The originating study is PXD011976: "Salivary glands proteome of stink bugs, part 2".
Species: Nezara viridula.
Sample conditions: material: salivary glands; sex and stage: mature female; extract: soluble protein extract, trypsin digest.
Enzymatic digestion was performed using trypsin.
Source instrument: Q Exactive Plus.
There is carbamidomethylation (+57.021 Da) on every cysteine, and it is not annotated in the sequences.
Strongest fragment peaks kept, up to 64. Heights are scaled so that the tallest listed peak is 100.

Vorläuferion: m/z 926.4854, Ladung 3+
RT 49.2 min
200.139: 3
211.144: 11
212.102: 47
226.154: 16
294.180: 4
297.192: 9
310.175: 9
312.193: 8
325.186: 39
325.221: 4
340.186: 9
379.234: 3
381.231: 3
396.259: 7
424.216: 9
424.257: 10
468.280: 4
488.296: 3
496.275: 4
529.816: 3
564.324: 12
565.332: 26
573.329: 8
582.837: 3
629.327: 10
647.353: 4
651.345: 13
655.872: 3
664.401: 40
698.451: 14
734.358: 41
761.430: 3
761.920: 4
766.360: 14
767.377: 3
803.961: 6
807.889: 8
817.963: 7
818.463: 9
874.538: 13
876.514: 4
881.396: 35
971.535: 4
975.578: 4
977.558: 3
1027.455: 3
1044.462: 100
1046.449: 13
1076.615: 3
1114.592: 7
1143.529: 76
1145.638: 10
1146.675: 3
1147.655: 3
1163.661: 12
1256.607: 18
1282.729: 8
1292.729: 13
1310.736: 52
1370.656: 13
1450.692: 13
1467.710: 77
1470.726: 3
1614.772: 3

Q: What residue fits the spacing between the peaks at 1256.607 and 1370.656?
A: The two peaks differ by 114.049; this matches asparagine (N), residue mass 114.043.

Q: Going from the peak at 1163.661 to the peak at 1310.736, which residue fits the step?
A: With a residue mass of 147.068, phenylalanine (F) matches the gap of 147.075.

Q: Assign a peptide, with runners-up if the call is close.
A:
#1 VPKPEIPITTSFPNIVYDDNLNYK - 0.99

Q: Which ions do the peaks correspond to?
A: [(310.175, "y2+"), (424.216, "y3+"), (651.345, "y5+"), (766.360, "y6+"), (881.396, "y7+"), (1044.462, "y8+"), (1143.529, "y9+"), (1256.607, "y10+"), (1370.656, "y11+"), (1467.710, "y12+"), (734.358, "y12++"), (1614.772, "y13+"), (807.889, "y13++"), (325.221, "b3+"), (664.401, "b6+"), (381.231, "b7++"), (874.538, "b8+"), (975.578, "b9+"), (488.296, "b9++"), (1163.661, "b11+"), (1310.736, "b12+"), (655.872, "b12++"), (817.963, "b15++"), (1450.692, "y12-NH3+"), (529.816, "b10-H2O++"), (1145.638, "b11-H2O+"), (573.329, "b11-H2O++"), (1292.729, "b12-H2O+"), (647.353, "b12-NH3++"), (1282.729, "a12+"), (211.144, "int. IP"), (212.102, "int. PN"), (226.154, "int. PK"), (294.180, "int. PIT-H2O"), (312.193, "int. PIT"), (325.186, "int. PNI"), (340.186, "int. PEI"), (424.257, "int. PNIV"), (468.280, "int. KPEI"), (565.332, "int. PKPEI"), (818.463, "b15++ isotope")]

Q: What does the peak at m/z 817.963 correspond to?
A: m/z 817.963 is labelled b15++, which refers to the first 15 residues (VPKPEIPITTSFPNI), charge 2+.

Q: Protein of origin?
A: Uncharacterized protein (NEZAVI_LOCUS11039, A0A9P0MP64), residues 3487 to 3510.

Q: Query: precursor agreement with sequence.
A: theoretical_mz=926.4847; error=+0.7 ppm.

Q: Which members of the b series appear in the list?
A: b3, b6, b7, b8, b9, b11, b12 and b15.